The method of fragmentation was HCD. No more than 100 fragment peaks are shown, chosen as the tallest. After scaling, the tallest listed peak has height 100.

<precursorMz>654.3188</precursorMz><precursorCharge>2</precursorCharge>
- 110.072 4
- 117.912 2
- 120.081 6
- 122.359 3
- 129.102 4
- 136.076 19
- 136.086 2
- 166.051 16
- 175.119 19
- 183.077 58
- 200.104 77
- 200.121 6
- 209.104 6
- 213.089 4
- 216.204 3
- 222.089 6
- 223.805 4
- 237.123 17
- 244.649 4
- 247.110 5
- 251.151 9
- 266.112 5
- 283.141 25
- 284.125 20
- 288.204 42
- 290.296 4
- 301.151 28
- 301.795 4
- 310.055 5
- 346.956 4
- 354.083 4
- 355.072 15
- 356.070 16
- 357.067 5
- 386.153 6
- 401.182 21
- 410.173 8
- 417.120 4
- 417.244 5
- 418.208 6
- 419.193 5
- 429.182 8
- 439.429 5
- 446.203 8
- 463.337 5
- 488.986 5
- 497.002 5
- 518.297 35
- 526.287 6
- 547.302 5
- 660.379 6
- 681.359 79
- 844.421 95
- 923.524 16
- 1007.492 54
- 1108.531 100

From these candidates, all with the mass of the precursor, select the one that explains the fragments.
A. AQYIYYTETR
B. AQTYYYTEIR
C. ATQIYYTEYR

B - AQTYYYTEIR.

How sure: near certain
Peak labels:
ion	m/z
y8	1108.531
y6	844.421
y5	681.359
b2	200.104
b2-NH3	183.077
y7	1007.492
y2	288.204
y4	518.297
b3	301.151
b3-H2O	283.141
b3-NH3	284.125
imm Y	136.076
y1	175.119
b4-H2O	446.203
y3	417.244